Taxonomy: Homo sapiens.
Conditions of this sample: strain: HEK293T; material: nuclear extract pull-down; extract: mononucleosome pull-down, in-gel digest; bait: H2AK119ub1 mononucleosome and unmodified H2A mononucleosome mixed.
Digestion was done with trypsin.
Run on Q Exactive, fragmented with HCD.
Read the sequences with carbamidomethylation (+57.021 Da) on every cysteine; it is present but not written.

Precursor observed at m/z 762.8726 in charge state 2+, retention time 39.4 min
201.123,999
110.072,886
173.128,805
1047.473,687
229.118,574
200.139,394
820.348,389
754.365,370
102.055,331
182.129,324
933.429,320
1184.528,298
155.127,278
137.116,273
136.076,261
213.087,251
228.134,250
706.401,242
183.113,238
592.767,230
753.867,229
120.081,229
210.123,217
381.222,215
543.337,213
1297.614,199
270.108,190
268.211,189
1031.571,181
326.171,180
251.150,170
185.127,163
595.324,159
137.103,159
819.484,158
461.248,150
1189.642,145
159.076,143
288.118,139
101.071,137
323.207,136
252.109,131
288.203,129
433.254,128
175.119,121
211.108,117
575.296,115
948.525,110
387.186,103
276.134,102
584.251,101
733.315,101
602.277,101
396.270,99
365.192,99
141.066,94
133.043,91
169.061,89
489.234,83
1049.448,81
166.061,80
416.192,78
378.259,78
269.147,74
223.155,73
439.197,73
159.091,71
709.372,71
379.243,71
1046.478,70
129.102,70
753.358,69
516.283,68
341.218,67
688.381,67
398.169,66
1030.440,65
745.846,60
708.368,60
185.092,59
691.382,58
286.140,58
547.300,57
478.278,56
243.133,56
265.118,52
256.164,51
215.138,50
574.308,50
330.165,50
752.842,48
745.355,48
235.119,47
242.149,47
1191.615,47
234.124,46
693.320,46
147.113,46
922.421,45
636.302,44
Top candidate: QVLHNLSMWCAR(+10.01), probability 0.99
Calculated monoisotopic mass: 1523.7365 Da | Intensity explained: 38% | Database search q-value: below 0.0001 | Source protein: Replication factor C subunit 1 (RFC1, P35251) | Protein positions: 813-824 | Taxon: Homo sapiens | Observed mass: 1523.731 Da
Peak identities:
110.072 → immonium H
1047.473 → y8
200.139 → a2
820.348 → y6
754.365 → precursor-NH3^2
933.429 → y7
1184.528 → y9
228.134 → b2
592.767 → y9^2
753.867 → precursor-H2O^2
210.123 → b2-H2O
1297.614 → y10
185.127 → y1
461.248 → b4-NH3
101.071 → a1
323.207 → b3-H2O
211.108 → b2-NH3
575.296 → b5-NH3
584.251 → y9-NH3^2
733.315 → y5
602.277 → y4
365.192 → int LHN
133.043 → immonium C(cam)
416.192 → y3
159.091 → immonium W
341.218 → b3
688.381 → b6-NH3
1030.440 → y8-NH3
478.278 → b4
256.164 → y2
574.308 → b5-H2O